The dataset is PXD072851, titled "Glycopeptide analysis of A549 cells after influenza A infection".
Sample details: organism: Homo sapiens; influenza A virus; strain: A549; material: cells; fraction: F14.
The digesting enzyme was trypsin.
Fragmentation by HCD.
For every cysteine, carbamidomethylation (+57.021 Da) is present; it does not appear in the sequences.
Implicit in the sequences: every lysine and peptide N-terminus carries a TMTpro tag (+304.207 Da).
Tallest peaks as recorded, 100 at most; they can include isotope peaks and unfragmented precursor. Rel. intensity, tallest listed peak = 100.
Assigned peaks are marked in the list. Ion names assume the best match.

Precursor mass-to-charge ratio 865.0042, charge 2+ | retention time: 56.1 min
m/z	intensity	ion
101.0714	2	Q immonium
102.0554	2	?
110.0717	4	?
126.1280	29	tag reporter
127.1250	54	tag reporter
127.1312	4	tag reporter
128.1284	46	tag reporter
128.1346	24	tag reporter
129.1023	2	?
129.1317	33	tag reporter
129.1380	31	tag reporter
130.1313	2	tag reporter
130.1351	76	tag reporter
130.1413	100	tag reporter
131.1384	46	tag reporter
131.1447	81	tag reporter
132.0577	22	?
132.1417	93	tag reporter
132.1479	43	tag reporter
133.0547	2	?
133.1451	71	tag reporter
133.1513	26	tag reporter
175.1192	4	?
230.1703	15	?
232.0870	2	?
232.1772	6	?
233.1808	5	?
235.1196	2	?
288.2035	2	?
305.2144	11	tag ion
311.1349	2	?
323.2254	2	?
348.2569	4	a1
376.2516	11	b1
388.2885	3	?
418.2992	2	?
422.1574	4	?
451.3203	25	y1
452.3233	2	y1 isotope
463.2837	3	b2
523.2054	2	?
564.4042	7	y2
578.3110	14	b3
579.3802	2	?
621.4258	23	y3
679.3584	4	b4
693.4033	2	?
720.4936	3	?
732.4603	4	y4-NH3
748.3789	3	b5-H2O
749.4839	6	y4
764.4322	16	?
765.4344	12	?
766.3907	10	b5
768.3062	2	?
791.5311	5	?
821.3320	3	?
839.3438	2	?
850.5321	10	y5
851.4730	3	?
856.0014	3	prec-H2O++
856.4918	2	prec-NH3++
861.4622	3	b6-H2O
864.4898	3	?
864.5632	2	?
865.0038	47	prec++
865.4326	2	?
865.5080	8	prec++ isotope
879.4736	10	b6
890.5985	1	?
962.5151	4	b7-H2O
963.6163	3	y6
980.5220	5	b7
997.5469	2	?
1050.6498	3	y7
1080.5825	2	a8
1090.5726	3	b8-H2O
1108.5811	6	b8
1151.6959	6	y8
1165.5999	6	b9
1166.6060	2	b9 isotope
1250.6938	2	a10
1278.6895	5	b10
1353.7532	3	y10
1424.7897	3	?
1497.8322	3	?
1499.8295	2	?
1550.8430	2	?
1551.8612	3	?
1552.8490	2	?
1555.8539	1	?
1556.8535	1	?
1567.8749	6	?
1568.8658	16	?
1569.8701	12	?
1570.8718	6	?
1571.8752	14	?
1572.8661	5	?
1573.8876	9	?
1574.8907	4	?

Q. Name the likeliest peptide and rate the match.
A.
1. ASDTSLTQGLK | 99%

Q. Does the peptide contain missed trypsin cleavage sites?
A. None present.

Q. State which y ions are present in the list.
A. y1, y2, y3, y4, y5, y6, y7, y8 and y10.